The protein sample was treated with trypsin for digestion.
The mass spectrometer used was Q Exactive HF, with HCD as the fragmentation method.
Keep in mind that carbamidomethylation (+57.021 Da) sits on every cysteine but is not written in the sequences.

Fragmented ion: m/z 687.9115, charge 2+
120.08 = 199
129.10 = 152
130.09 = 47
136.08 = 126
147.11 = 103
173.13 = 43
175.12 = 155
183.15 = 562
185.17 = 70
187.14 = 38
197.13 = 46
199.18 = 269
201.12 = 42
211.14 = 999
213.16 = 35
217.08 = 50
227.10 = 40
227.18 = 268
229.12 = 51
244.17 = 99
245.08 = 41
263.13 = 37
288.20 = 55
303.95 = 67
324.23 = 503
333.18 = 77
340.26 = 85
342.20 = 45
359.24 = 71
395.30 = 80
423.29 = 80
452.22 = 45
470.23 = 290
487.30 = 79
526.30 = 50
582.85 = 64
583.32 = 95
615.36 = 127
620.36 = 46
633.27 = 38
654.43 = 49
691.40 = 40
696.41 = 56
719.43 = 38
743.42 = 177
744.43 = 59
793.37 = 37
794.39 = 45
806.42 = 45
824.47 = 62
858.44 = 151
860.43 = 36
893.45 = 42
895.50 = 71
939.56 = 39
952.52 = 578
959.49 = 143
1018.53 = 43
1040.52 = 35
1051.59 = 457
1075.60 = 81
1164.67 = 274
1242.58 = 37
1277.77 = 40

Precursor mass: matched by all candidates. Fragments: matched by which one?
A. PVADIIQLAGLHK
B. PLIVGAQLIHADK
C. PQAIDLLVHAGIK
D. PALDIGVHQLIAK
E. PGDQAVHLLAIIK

B, PLIVGAQLIHADK. b and y ions matched: 3 for A, 16 for B, 2 for C, 2 for D and 2 for E.

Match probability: 0.99
Peak assignments: b2 at 211.14, y9 at 952.52, a2 at 183.15, b3 at 324.23, y10 at 1051.59, y4 at 470.23, y11 at 1164.67, internal-LI-CO at 199.18, internal-LI at 227.18, y1-H2O at 129.10, y1 at 147.11, y5 at 583.32, b4 at 423.29, a4 at 395.30, y3 at 333.18, y8 at 895.50, internal-IV-CO at 185.17, y11(2+) at 582.85, y7 at 824.47, y6 at 696.41, y10(2+) at 526.30, y1-NH3 at 130.09, y4-H2O at 452.22, y12 at 1277.77, internal-IV at 213.16